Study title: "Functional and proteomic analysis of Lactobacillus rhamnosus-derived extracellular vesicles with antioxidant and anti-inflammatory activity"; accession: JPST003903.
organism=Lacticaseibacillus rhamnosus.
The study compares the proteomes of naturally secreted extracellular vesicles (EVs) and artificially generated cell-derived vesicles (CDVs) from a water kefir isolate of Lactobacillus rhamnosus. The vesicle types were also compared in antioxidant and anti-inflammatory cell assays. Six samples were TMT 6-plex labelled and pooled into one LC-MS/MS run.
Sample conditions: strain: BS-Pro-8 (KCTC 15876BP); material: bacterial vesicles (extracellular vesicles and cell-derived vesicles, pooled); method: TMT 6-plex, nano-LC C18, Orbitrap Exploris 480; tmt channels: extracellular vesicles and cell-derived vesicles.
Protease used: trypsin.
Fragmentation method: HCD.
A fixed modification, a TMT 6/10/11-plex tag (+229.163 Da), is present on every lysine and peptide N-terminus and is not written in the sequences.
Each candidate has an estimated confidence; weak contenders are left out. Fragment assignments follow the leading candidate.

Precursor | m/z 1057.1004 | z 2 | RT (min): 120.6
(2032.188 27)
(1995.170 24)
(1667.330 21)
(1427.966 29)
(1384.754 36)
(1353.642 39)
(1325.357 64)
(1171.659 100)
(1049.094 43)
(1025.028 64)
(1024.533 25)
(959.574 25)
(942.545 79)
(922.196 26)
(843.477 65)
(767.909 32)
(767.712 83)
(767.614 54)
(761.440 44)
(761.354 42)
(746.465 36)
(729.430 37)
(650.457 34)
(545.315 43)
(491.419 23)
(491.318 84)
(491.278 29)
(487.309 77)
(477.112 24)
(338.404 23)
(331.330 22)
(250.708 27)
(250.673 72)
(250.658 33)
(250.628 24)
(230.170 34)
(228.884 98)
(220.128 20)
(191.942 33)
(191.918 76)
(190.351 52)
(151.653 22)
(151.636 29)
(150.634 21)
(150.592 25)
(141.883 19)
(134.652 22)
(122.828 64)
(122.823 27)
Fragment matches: 746.465 = y5, 959.574 = y7 +NV, 1171.659 = y9 +PD, 1384.754 = y11 +NV, 545.315 = b3 +VTD, 729.430 = b5 +AI, 843.477 = b6 +N, 942.545 = b7 +V, 487.309 = y2-H2O, 230.170 = whole tag
Best hit: VTDAINVPDNVALGEK - strong, 90%
PTMs: only the fixed ones; Molecular formula: C87[13C]8H159N21[15N]2O30; Theoretical neutral mass: 2112.1832 Da; Error: +1.4 ppm; Bond coverage: 6 of 15; Observed mass: 2112.186 Da; Residues whose order the peaks leave open: V1-D3, A4-I5, P8-D9, N10-V11, A12-K16